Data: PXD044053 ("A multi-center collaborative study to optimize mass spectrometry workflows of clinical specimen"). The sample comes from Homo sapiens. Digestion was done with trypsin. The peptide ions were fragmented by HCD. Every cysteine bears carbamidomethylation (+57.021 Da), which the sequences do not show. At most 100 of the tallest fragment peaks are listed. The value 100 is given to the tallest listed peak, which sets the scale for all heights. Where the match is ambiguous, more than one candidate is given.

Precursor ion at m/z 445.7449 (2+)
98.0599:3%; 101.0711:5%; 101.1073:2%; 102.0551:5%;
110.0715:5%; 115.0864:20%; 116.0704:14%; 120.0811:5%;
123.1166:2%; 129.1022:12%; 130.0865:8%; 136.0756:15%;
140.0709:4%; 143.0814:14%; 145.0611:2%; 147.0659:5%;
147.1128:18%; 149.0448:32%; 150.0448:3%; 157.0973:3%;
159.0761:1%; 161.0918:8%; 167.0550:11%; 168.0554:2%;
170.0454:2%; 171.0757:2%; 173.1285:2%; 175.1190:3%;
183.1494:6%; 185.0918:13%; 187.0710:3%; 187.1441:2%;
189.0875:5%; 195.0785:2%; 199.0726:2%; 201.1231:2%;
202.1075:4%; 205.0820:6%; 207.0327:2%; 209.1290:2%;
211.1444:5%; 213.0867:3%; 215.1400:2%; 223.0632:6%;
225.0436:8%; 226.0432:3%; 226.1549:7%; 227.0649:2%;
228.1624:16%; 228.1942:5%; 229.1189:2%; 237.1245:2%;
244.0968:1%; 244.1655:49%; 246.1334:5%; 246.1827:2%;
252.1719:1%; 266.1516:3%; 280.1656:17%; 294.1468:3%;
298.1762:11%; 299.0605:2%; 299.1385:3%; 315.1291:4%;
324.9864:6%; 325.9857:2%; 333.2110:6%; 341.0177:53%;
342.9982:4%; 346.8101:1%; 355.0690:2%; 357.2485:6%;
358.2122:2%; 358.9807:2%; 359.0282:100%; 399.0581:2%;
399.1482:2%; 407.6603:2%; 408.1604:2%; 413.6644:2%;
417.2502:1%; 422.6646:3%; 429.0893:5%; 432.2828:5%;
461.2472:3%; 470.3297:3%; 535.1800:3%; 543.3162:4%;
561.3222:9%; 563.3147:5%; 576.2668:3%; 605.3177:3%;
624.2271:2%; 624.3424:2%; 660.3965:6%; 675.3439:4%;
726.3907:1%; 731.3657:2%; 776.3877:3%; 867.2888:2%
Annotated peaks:
147.1128,y1 +K
246.1827,y2 +V
333.2110,y3 +S
432.2828,y4 +V
561.3222,y5 +E
660.3965,y6 +V
129.1022,y1-H2O
130.0865,y1-NH3
543.3162,y5-H2O
213.0867,b2-H2O
102.0551,a1
101.1073,imm(K)
First choice: ETVEVSVK
Confidence in the match: 0.90
Alternative assignments: -
Intensity explained: 12%; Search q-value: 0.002; Taxon: Homo sapiens